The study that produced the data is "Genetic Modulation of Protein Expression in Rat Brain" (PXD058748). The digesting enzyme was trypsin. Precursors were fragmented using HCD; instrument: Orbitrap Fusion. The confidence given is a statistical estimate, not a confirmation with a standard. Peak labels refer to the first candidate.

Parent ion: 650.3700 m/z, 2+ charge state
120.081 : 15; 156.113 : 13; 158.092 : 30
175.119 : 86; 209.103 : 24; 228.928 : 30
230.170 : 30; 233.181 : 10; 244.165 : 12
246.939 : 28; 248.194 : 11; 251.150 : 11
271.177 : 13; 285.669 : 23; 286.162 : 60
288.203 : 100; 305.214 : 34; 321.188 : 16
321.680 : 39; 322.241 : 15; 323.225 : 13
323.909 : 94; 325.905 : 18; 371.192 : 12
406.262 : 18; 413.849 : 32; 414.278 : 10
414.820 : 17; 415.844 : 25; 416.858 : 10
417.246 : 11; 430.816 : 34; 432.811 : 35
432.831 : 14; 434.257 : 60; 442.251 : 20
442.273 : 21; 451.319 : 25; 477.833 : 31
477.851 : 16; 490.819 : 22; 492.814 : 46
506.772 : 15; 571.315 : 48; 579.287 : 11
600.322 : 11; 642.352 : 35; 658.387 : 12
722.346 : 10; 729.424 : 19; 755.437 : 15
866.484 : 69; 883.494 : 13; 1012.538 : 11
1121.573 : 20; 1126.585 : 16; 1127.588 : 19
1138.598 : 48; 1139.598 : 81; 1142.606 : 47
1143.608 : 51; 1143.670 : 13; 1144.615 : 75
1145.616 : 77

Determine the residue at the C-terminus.
R = arginine.

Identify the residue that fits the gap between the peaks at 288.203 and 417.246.
The two peaks differ by 129.043; this matches glutamate (E), residue mass 129.043.

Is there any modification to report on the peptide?
Yes. To be listed: a TMTpro tag on the N-terminus.

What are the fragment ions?
158.092 y1-NH3+, 175.119 y1+, 271.177 y2-NH3+, 288.203 y2+, 305.214 intact tag, 321.188 y5-NH3++, 371.192 int. LQE, 406.262 a1+, 417.246 y3+, 434.257 b1+, 442.251 b5++, 506.772 b6++, 571.315 b2+, 642.352 b3+, 658.387 y5+, 729.424 y6+, 755.437 b4+, 866.484 y7+, 883.494 b5+, 1012.538 b6+

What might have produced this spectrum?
{"(+304.21)-EHALQELR": 0.99}

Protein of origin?
Heat shock protein family A (Hsp70) member 12B (Hspa12b, A0A8I5Y935), residues 182 to 189; it is shared, with other genes numbering 1.

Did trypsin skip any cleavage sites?
None.